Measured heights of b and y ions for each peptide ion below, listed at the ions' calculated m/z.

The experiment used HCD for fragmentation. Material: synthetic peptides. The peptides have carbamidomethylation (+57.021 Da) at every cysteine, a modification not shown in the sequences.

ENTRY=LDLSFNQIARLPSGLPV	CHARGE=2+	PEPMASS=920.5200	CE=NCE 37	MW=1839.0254
#m/z (Th),INTENSITY,Ion
118.086,0.28,y1
215.139,100.00,y2
229.118,11.29,b2
328.223,1.13,y3
342.202,3.13,b3
429.234,1.94,b4
569.329,2.58,y6
576.303,0.61,b5
579.817,1.22,b10(2+)
682.413,0.91,y7
690.346,1.01,b6
818.404,2.09,b7
838.515,5.87,y8
909.552,13.20,y9
931.488,1.60,b8
1022.636,10.72,y10
1150.694,5.49,y11
1158.627,8.35,b10
1264.737,9.11,y12
1271.711,2.59,b11
1411.806,3.64,y13
1455.795,0.46,b13
1498.838,3.06,y14
1512.817,5.09,b14
1625.901,3.98,b15

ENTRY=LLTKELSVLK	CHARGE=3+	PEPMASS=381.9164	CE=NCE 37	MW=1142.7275
#m/z (Th),INTENSITY,Ion
147.113,100.00,y1
227.175,13.59,b2
260.197,93.36,y2
328.223,1.61,b3
359.265,18.88,y3
408.763,10.12,y7(2+)
446.297,39.97,y4
456.318,0.96,b4
459.287,5.15,y8(2+)
559.381,26.42,y5
585.361,6.43,b5
688.424,47.14,y6
816.519,11.36,y7
917.567,4.61,y8

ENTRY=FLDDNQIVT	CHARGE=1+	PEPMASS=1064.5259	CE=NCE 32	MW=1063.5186
#m/z (Th),INTENSITY,Ion
219.134,1.66,y2
261.160,49.95,b2
332.218,1.17,y3
376.187,41.31,b3
460.277,1.85,y4
491.214,52.64,b4
605.257,71.63,b5
733.315,100.00,b6
846.399,15.23,b7
945.468,1.92,b8

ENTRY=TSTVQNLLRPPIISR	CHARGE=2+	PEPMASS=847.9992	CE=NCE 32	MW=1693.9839
#m/z (Th),INTENSITY,Ion
175.119,64.45,y1
189.087,7.57,b2
262.151,5.59,y2
290.135,7.49,b3
375.235,7.51,y3
389.203,6.11,b4
488.319,4.72,y4
517.262,5.64,b5
532.851,7.48,y9(2+)
589.872,5.99,y10(2+)
631.305,4.57,b6
660.885,4.77,b12(2+)
682.425,100.00,y6
703.436,7.03,y12(2+)
744.389,9.55,b7
797.475,7.32,y14(2+)
1013.574,53.27,b9
1320.763,7.81,b12
1433.848,8.29,b13
1520.880,18.87,b14

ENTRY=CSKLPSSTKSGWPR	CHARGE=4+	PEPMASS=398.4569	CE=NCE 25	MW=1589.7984
#m/z (Th),INTENSITY,Ion
136.589,1.68,y2(2+)
175.119,7.13,y1
245.128,2.07,b4(2+)
248.070,10.49,b2
272.172,39.09,y2
293.655,10.49,b5(2+)
337.171,2.94,b6(2+)
365.703,15.12,y6(2+)
368.193,55.13,y10(3+)
376.165,23.24,b3
380.687,2.12,b7(2+)
416.227,13.56,y7(2+)
448.586,2.51,y12(3+)
458.251,3.09,y3
459.743,66.41,y8(2+)
477.597,13.23,y13(3+)
489.249,53.47,b4
495.258,2.03,b9(2+)
503.259,100.00,y9(2+)
515.273,23.10,y4
551.786,79.25,y10(2+)
602.305,57.62,y5
608.328,14.64,y11(2+)
730.399,13.13,y6
831.447,2.81,y7

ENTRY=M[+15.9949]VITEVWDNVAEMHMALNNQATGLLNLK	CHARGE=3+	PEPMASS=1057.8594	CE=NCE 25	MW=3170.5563
#m/z (Th),INTENSITY,Ion
247.111,26.17,b2
360.195,46.51,b3
461.243,5.26,b4
590.285,7.26,b5
689.354,20.07,b6
985.003,8.50,y18(2+)
1034.537,7.52,y19(2+)
1091.559,16.38,y20(2+)
1149.073,28.20,y21(2+)
1242.112,80.03,y22(2+)
1291.646,52.78,y23(2+)
1356.168,36.13,y24(2+)
1406.692,100.00,y25(2+)
1463.234,49.29,y26(2+)

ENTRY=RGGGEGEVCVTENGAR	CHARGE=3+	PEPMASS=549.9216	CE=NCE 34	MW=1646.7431
#m/z (Th),INTENSITY,Ion
175.119,7.51,y1
246.156,1.39,y2
257.622,0.65,b6(2+)
303.178,5.21,y3
322.143,3.26,b7(2+)
324.159,2.07,y6(2+)
328.173,1.83,b4
371.678,3.77,b8(2+)
417.220,21.72,y4
451.693,1.36,b9(2+)
453.709,2.37,y8(2+)
457.215,12.35,b5
503.243,0.48,y9(2+)
514.237,13.66,b6
546.263,22.30,y5
551.751,1.96,b11(2+)
643.279,100.00,b7
647.311,84.47,y6
701.804,0.48,b14(2+)
742.348,41.60,b8
746.379,41.02,y7
902.378,19.32,b9
906.410,32.84,y8
1001.447,3.05,b10
1005.478,3.11,y9

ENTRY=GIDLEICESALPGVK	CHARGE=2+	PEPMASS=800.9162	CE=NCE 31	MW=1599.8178
#m/z (Th),INTENSITY,Ion
147.113,4.08,y1
171.113,9.89,b2
246.181,2.17,y2
286.140,40.50,b3
303.203,4.29,y3
399.224,8.34,b4
400.255,100.00,y4
480.745,2.18,y9(2+)
513.340,10.02,y5
528.266,16.17,b5
537.287,1.29,y10(2+)
584.377,5.77,y6
641.350,3.71,b6
671.409,13.55,y7
800.451,16.54,y8
801.381,10.81,b7
930.424,0.61,b8
960.482,42.72,y9
1017.456,0.23,b9
1073.566,31.67,y10
1088.493,1.05,b10
1202.609,16.38,y11
1315.693,2.74,y12
1430.720,2.93,y13